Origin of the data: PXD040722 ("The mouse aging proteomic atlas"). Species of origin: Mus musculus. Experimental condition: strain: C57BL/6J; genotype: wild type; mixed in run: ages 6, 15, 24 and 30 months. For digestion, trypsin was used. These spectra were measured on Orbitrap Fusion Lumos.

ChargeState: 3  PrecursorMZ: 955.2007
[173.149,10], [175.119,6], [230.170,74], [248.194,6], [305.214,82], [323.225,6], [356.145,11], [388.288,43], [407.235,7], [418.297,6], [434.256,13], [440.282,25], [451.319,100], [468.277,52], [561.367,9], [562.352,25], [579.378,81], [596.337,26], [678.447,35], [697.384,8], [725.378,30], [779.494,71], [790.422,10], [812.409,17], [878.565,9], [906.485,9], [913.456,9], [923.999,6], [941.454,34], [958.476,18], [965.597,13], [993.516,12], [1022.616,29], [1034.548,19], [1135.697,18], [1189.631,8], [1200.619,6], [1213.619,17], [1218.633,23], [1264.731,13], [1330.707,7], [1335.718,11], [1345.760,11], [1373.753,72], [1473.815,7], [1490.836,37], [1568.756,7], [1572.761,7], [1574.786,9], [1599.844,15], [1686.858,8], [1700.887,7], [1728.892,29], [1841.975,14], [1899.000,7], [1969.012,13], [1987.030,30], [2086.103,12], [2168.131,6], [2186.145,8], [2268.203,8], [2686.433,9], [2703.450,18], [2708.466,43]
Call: (+304.21)-YQESEK(+304.21)PEELGSVTVQK(+304.21) (confidence 99%)
Modifications: a TMTpro tag on the N-terminus, a TMTpro tag on K6 and a TMTpro tag on K17
Chemical formula: C108[13C]21H210N24[15N]6O41
Bonds covered: 15 of 16
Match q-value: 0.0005
Taxon: Mus musculus
Precursor neutral mass: 2862.580 Da
Specificity: one end was not made by the enzyme
Fragment annotation:
305.214 → cleaved tag
356.145 → internal PEE
440.282 → a1
451.319 → y1
468.277 → b1
561.367 → y2-H2O
562.352 → y2-NH3
579.378 → y2
596.337 → b2
678.447 → y3
725.378 → b3
779.494 → y4
812.409 → b4
878.565 → y5
913.456 → a5
941.454 → b5
965.597 → y6
993.516 → b12(2+)
1022.616 → y7
1034.548 → b13-NH3(2+)
1135.697 → y8
1264.731 → y9
1345.760 → a6
1373.753 → b6
1473.815 → y11-NH3
1490.836 → y11
1599.844 → b8
1700.887 → a9
1728.892 → b9
1841.975 → b10
1899.000 → b11
1969.012 → b12-NH3
2168.131 → b14-H2O
2186.145 → b14
2268.203 → b15-NH3